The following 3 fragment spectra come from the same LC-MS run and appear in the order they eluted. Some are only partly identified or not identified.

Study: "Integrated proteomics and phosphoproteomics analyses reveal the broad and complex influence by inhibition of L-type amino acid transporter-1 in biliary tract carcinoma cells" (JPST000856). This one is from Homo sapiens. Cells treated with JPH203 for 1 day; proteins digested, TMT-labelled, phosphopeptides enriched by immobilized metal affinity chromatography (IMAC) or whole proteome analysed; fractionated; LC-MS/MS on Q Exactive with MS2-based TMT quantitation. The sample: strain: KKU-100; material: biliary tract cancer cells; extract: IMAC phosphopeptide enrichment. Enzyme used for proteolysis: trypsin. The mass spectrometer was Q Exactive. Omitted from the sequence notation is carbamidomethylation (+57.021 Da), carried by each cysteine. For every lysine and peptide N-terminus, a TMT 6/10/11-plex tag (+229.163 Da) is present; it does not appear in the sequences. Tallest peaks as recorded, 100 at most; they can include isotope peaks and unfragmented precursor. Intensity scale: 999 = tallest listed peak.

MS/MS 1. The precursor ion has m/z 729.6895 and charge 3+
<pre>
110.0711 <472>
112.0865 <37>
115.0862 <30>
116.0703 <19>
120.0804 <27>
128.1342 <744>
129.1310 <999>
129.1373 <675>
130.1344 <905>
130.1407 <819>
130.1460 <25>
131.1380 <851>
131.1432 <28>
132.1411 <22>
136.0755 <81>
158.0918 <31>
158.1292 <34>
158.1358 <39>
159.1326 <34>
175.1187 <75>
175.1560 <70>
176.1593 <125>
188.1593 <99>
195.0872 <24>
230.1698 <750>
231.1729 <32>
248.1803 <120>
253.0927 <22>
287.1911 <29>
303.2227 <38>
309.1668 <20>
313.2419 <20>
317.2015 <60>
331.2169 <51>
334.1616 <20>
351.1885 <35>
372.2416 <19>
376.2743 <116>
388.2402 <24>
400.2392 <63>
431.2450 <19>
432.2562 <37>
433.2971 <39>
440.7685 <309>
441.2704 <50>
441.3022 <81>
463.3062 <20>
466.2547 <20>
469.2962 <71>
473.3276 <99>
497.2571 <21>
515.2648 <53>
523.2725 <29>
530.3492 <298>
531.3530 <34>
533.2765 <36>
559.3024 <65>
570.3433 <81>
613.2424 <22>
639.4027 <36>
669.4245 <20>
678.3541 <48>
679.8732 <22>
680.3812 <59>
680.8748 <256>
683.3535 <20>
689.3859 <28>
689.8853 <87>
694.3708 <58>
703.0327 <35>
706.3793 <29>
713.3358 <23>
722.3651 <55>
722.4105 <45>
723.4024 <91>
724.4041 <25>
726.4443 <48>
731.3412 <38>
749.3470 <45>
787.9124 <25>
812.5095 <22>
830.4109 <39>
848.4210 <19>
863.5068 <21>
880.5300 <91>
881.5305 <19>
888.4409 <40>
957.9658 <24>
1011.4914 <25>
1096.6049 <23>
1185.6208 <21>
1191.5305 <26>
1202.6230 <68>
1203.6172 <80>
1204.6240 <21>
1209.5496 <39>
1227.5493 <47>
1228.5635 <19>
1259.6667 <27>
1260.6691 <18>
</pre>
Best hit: TS(ph)DSEVYTDHGRPGK [0.80]; alternatively TSDS(ph)EVYTDHGRPGK [0.15]
Positional isomers that this scan does not fully resolve.
Observed mass: 2186.047 Da
Ions assigned (first sequence):
376.2743 y(1)
433.2971 y(2)
530.3492 y(3)
372.2416 y(5)^2
880.5300 y(6)
440.7685 y(6)^2
1096.6049 y(8)
1259.6667 y(9)
679.8732 y(10)^2
787.9124 y(12)^2
331.2169 b(1)
613.2424 b(3)
669.4245 y(4)-NH3
726.4443 y(5)-NH3
863.5068 y(6)-NH3
432.2562 y(6)-NH3^2
400.2392 b(2)-H3PO4
515.2648 b(3)-H3PO4
731.3412 b(5)-H3PO4
830.4109 b(6)-H3PO4
1209.5496 b(9)-H3PO4
303.2227 a(1)
351.1885 internal-HGR
110.0711 imm. H
112.0865 imm. R-NH3
136.0755 imm. Y
230.1698 intact tag
128.1342 tag reporter
129.1310 tag reporter
129.1373 tag reporter
130.1344 tag reporter
130.1407 tag reporter
130.1460 tag reporter
131.1380 tag reporter
131.1432 tag reporter
132.1411 tag reporter M+1
231.1729 intact tag M+1
441.2704 y(6)^2 M+1
531.3530 y(3) M+1
881.5305 y(6) M+1
1260.6691 y(9) M+1

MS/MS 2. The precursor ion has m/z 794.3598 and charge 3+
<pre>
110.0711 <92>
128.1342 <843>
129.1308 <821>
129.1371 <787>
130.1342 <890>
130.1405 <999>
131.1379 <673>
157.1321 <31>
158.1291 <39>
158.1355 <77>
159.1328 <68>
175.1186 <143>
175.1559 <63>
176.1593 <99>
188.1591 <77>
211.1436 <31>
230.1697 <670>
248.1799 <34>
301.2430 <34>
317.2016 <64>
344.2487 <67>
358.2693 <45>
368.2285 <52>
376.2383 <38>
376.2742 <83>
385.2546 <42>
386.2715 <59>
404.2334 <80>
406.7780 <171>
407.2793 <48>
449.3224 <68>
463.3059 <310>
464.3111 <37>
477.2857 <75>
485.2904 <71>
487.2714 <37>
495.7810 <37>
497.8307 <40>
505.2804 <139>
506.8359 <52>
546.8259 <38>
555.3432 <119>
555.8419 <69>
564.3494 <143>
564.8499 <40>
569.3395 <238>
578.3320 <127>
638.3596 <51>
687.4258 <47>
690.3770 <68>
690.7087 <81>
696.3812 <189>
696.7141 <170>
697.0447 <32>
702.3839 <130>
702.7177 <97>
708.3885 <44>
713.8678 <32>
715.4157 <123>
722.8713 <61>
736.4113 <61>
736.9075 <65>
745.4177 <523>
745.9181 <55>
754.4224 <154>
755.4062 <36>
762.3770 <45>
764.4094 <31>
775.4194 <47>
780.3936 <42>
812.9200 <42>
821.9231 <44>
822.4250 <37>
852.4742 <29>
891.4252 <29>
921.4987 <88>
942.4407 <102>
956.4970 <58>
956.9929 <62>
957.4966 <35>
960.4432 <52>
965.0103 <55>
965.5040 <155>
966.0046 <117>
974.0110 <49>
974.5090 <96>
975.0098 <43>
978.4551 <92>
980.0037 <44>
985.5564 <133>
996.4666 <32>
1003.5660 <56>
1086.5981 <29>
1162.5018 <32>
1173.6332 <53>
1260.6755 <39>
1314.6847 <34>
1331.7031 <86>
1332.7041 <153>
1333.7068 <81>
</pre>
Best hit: RKS(ph)LSDS(ph)ES(ph)DDSK [0.55]; alternatively RKS(ph)LS(ph)DS(ph)ESDDSK [0.25]; alternatively RKSLS(ph)DS(ph)ES(ph)DDSK [0.10]; alternatively RKS(ph)LS(ph)DSES(ph)DDSK [0.05]
Positional isomers that this scan does not fully resolve.
Observed mass: 2380.058 Da
Ions assigned (first sequence):
376.2742 y(1)
463.3059 y(2)
578.3320 y(3)
386.2715 b(1)
762.3770 y(5)-H3PO4
891.4252 y(6)-H3PO4
406.7780 b(3)-H3PO4^2
506.8359 b(5)-H3PO4^2
546.8259 b(5)-H2O^2
564.3494 b(6)-H3PO4^2
358.2693 a(1)
230.1697 intact tag
128.1342 tag reporter
129.1308 tag reporter
129.1371 tag reporter
130.1342 tag reporter
130.1405 tag reporter
131.1379 tag reporter
407.2793 b(3)-H3PO4^2 M+1
464.3111 y(2) M+1
564.8499 b(6)-H3PO4^2 M+1

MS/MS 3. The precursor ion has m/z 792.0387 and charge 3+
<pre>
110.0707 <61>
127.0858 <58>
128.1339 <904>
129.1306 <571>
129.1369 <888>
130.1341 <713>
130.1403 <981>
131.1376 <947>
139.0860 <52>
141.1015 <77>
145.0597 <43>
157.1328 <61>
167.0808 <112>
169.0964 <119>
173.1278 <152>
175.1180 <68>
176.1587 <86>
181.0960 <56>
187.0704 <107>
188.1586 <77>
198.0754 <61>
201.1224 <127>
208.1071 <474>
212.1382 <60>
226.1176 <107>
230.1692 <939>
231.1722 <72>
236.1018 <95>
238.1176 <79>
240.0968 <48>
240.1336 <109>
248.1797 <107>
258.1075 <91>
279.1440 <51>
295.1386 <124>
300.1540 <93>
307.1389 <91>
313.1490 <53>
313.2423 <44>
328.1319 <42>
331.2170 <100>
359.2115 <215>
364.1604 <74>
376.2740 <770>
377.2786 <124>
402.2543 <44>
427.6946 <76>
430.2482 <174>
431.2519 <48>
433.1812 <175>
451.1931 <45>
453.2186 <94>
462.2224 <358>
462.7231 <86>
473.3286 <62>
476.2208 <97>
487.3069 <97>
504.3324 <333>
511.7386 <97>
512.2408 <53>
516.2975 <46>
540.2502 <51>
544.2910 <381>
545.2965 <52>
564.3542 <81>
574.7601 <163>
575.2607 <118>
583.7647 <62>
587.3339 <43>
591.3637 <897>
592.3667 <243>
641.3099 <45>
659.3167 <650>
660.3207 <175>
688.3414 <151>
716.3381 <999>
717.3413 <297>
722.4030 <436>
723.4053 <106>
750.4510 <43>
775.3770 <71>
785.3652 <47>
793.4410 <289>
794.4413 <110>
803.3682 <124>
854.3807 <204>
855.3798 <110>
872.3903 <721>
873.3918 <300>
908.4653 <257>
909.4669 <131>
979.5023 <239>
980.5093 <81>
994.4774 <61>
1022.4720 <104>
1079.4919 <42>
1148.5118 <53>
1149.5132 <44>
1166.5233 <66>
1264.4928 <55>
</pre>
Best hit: EANN(deam)GS(ph)SPAGSLADAMSQK [0.90]
Backbone bonds with an ion: 11 of 18
Observed mass: 2373.094 Da
Ions assigned:
376.2740 y(1)
504.3324 y(2)
591.3637 y(3)
722.4030 y(4)
908.4653 y(6)
979.5023 y(7)
359.2115 b(1)
430.2482 b(2)
544.2910 b(3)
659.3167 b(4)
716.3381 b(5)
487.3069 y(2)-NH3
641.3099 b(4)-H2O
785.3652 b(6)-H3PO4
872.3903 b(7)-H3PO4
1264.4928 b(11)-H2O
331.2170 a(1)
402.2543 a(2)
516.2975 a(3)
688.3414 a(5)
141.1015 internal-PA-CO
145.0597 internal-GS
169.0964 internal-PA
173.1278 internal-SL-CO
187.0704 internal-AD
201.1224 internal-SL
226.1176 internal-PAG
258.1075 internal-ADA
300.1540 internal-LAD
313.1490 internal-SPAG
230.1692 intact tag
128.1339 tag reporter
129.1306 tag reporter
129.1369 tag reporter
130.1341 tag reporter
130.1403 tag reporter
131.1376 tag reporter
231.1722 intact tag M+1
377.2786 y(1) M+1
431.2519 b(2) M+1
545.2965 b(3) M+1
592.3667 y(3) M+1
660.3207 b(4) M+1
717.3413 b(5) M+1
723.4053 y(4) M+1
873.3918 b(7)-H3PO4 M+1
909.4669 y(6) M+1
980.5093 y(7) M+1